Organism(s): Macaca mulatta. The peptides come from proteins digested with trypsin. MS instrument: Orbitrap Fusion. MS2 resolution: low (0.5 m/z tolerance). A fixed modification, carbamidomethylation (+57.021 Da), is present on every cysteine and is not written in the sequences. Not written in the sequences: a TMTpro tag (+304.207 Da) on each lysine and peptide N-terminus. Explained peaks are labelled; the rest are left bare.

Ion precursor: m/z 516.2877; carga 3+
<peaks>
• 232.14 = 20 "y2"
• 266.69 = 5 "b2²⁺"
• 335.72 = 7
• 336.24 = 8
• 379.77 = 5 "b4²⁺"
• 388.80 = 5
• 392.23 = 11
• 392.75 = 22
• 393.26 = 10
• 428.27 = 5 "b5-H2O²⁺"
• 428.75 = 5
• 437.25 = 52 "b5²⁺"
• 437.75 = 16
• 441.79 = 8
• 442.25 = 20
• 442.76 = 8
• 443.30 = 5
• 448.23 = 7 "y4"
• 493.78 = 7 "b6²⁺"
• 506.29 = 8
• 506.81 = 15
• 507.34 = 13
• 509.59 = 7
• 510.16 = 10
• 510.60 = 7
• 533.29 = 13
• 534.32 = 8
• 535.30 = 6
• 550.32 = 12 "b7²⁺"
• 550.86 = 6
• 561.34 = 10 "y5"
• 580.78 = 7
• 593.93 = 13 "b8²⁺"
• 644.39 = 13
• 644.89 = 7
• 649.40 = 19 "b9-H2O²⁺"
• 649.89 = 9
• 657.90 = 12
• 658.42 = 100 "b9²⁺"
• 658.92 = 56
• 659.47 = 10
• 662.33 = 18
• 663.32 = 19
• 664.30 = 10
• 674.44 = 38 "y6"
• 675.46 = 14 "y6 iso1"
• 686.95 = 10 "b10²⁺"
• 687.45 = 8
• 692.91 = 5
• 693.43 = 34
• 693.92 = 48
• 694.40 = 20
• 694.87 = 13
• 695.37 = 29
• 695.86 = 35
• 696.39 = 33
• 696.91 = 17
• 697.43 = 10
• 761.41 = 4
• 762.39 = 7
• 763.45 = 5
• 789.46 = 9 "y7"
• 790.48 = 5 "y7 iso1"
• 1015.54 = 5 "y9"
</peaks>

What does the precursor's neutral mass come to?
1545.841 Da, found by subtracting 1.00728 from the m/z and multiplying the difference by 3.

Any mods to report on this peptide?
No modifications to list.

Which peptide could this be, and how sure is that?
ARPEDIISEGR, confident

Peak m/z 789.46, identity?
m/z 789.46, ion y7, the last 7 residues (DIISEGR), charge 1+.

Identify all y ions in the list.
y2, y4, y5, y6, y7 and y9.

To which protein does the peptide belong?
Sulfurtransferase (MPST, H9FUM1), residues 303 to 313; the same sequence is also encoded elsewhere (other genes: 1).

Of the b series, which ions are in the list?
b2, b4, b5, b6, b7, b8, b9 and b10.